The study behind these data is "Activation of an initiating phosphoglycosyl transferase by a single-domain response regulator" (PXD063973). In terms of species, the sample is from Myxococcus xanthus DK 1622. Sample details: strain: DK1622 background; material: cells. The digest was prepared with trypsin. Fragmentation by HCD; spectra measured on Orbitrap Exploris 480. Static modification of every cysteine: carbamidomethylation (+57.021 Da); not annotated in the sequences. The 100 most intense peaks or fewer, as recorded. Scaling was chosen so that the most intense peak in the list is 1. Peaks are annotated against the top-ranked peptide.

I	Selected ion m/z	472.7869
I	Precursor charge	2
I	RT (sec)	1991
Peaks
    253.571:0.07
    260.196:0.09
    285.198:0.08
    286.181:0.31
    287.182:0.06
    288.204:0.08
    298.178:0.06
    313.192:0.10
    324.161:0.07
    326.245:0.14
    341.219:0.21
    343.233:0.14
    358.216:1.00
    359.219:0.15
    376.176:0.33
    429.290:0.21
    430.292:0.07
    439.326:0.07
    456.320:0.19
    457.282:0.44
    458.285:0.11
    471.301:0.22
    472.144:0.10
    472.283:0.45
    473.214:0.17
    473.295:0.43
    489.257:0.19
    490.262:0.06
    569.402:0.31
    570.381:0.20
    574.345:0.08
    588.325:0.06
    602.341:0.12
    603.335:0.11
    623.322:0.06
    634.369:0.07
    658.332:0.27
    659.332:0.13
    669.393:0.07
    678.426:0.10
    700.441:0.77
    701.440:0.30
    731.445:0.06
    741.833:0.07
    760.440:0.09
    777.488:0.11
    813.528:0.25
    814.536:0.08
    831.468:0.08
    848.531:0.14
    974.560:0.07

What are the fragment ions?
343.233  y3 +VKP
456.320  y4 +L
569.402  y5 +L
700.441  y6 +M
813.528  y7 +L
376.176  b3 +MLM
489.257  b4 +L
602.341  b5 +L
574.345  a5
326.245  internal-LLV
358.216  internal-LML
457.282  internal-MLLV
471.301  internal-LMLL
359.219  internal-LML 13C
458.285  internal-MLLV 13C
490.262  b4 13C
701.440  y6 13C
814.536  y7 13C

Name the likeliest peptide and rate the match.
MLMLLVKP (prob. 0.99)

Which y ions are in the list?
y3, y4, y5, y6 and y7.

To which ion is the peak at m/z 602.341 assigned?
m/z 602.341: b5, the first 5 residues (MLMLL), charge 1+.

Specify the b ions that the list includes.
b3, b4 and b5.

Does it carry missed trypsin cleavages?
It has none.